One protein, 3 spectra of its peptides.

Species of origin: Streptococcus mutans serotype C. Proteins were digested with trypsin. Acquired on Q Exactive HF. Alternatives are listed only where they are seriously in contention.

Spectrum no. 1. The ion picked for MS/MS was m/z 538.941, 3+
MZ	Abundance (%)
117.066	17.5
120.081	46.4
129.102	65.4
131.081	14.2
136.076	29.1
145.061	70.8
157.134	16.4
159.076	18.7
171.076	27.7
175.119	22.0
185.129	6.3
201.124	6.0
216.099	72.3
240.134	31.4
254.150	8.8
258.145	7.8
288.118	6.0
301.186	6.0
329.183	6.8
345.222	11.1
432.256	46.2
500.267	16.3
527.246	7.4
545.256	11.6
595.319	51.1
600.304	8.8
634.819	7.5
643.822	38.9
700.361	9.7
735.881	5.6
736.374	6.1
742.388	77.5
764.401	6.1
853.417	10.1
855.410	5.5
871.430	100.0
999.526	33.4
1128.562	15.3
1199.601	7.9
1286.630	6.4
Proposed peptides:
#1 SGALSAEKEFYSAVR (confident, 99%)
Identified fragments: y_1 at 175.119 | y_3 at 345.222 | y_4 at 432.256 | y_5 at 595.319 | y_6 at 742.388 | y_7 at 871.430 | y_8 at 999.526 | y_8++ at 500.267 | y_9 at 1128.562 | y_10 at 1199.601 | y_10++ at 600.304 | y_11 at 1286.630 | y_11++ at 643.822 | y_12++ at 700.361 | y_13++ at 735.881 | y_14++ at 764.401 | b_2 at 145.061 | b_3 at 216.099 | b_4 at 329.183 | y_7-H2O at 853.417 | y_11-H2O++ at 634.819 | b_9-H2O at 855.410 | a_2 at 117.066 | a_4 at 301.186 | int SA-CO at 131.081 | int AL-CO at 157.134 | int SA at 159.076 | int AL at 185.129 | int LS at 201.124 | int EK-H2O at 240.134 | int EK at 258.145 | int SAE at 288.118 | imm(F) at 120.081 | imm(Y) at 136.076

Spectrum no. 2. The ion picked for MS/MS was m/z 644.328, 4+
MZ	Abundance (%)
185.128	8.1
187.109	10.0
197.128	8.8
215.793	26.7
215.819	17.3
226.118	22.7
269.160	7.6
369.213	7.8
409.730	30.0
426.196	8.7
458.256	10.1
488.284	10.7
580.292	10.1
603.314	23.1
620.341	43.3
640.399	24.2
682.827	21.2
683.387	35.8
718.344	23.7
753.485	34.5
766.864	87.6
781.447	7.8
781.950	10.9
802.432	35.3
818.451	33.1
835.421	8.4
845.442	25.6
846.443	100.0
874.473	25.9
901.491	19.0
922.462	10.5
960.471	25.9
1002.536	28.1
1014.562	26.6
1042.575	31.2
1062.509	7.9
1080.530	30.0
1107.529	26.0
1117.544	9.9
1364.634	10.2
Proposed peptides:
#1 ILRENGYPVPAGAEFDNKDEALR (confident, 99%)
Identified fragments: y_4 at 488.284 | y_5 at 603.314 | y_7 at 845.442 | y_8 at 960.471 | y_9 at 1107.529 | y_12 at 1364.634 | y_12++ at 682.827 | y_13++ at 718.344 | y_14++ at 766.864 | b_6 at 683.387 | b_7 at 846.443 | b_9 at 1042.575 | b_17++ at 922.462 | a_7 at 818.451 | int AL at 185.128 | int PV at 197.128 | int PAG at 226.118 | int PAGAE at 426.196
Apparently also in the isolation window: TVKPTILVGTSTNPGAFTK (3+), giving y_6 at 620.341 | b_6 at 640.399 | b_7 at 753.485 | y_11 at 1080.530

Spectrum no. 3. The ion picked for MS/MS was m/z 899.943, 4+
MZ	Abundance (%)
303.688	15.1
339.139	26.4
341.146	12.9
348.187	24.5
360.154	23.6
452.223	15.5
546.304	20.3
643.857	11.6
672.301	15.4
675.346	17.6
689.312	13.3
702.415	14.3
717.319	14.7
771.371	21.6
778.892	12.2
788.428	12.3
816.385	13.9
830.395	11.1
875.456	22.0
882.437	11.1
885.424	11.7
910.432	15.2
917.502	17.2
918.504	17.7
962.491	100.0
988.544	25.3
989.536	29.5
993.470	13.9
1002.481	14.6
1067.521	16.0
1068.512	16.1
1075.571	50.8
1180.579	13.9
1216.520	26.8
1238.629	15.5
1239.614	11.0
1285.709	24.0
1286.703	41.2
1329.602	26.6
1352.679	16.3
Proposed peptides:
#1 NSHLGYVNTDDIKVPFDSLENYISSIEHYVK (confident, 99%)
Identified fragments: y_4 at 546.304 | y_5 at 675.346 | y_6 at 788.428 | y_7 at 875.456 | y_8 at 962.491 | y_9 at 1075.571 | y_10 at 1238.629 | y_11 at 1352.679 | b_3 at 339.139 | b_4 at 452.223 | b_6 at 672.301 | b_7 at 771.371 | b_8 at 885.424 | b_11 at 1216.520 | b_12 at 1329.602 | b_14++ at 778.892 | y_21-H2O++ at 1239.614 | b_18-NH3++ at 993.470 | int PFD at 360.154 | int PFDSLE at 689.312

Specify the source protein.
Glutathione biosynthesis bifunctional protein GshAB (gshAB, Q8DW15).

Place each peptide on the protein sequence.
NSHLGYVNTDDIKVPFDSLENYISSIEHYVK (216-246), SGALSAEKEFYSAVR (247-261), ILRENGYPVPAGAEFDNKDEALR (491-513).

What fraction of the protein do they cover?
The covered part amounts to 69 of 754 residues (9%).